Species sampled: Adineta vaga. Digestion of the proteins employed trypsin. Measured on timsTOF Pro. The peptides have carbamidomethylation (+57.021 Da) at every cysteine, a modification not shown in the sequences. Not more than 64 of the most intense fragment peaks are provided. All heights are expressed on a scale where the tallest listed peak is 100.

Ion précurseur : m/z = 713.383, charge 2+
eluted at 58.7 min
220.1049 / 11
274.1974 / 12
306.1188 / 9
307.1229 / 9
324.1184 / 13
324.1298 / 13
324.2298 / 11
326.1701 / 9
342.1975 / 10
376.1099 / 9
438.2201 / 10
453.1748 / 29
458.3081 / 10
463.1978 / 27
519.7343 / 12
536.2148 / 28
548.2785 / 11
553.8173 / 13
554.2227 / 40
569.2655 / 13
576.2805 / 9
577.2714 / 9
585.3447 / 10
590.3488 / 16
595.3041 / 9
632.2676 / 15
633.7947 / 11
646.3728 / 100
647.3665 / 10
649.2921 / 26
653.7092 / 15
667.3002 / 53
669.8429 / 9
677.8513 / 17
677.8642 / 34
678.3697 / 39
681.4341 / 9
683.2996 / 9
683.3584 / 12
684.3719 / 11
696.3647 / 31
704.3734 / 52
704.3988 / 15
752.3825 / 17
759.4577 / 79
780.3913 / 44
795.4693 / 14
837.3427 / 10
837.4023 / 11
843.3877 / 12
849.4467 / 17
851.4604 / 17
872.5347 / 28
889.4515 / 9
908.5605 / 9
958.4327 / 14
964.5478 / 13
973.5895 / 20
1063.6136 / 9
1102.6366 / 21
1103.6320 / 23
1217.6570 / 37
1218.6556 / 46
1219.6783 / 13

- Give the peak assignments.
  y4 (458.3081), y6 +GM (646.3728), y7 +L (759.4577), y8 +I (872.5347), y9 +T (973.5895), y10 +E (1102.6366), y11 +D (1217.6570), y12(2+) +H (677.8642), b3 +AHD (324.1298), b4 +E (453.1748), b5 +T (554.2227), b6 +I (667.3002), b7 +L (780.3913), b8 +G (837.4023), b3-H2O (306.1188), b5-H2O (536.2148), b6-H2O (649.2921), precursor-H2O(2+) (704.3734), y12(2+) iso1 (678.3697), y10 iso1 (1103.6320), y11 iso1 (1218.6556)

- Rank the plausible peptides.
  AHDETILGMGLIR
Probability correct: 99%

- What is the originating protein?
  TROVE domain-containing protein (KXQ929_LOCUS2589, A0A818K142, Adineta steineri), residues 2437 to 2449; the same sequence is also encoded elsewhere (other genes: 7).